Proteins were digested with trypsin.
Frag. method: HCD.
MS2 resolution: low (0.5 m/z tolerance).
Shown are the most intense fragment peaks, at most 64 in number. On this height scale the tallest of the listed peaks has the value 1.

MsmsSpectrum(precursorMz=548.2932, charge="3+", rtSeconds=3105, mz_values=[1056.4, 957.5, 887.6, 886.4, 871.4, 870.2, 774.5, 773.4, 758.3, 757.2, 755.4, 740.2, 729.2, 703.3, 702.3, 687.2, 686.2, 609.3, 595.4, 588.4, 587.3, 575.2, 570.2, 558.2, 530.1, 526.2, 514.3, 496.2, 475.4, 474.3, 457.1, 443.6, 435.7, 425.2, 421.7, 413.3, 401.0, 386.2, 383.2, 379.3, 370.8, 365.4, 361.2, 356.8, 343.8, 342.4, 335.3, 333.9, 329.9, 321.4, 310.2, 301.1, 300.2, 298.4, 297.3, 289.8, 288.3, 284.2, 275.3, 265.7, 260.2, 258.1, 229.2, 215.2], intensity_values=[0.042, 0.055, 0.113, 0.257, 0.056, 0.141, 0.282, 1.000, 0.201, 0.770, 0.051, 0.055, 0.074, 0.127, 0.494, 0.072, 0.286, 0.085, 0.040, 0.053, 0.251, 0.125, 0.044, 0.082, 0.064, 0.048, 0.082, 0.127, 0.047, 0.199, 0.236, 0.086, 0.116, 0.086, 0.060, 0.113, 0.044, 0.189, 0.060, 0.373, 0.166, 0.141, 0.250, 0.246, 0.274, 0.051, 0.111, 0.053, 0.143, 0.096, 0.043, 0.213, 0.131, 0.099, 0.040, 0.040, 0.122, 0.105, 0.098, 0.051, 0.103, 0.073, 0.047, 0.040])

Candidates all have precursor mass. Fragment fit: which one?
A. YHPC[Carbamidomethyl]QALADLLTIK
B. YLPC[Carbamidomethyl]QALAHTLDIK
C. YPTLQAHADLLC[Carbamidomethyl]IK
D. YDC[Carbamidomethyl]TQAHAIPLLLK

Candidate A.

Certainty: 99%
What each peak is:
773.4,y7
757.2,b6
702.3,y6
379.3,b6++
686.2,b5
774.5,y7 isotope
343.8,b5++
886.4,y8
587.3,y5
361.2,y3
301.1,b2
758.3,b6 isotope
474.3,y4
870.2,b7
703.3,y6 isotope
435.7,b7++
887.6,y8 isotope
260.2,y2
443.6,y8++
558.2,b4
729.2,a6
687.2,b5 isotope
530.1,a4
871.4,b7 isotope
957.5,y9
588.4,y5 isotope
755.4,y7-H2O
475.4,y4 isotope
570.2,y5-NH3
1056.4,b9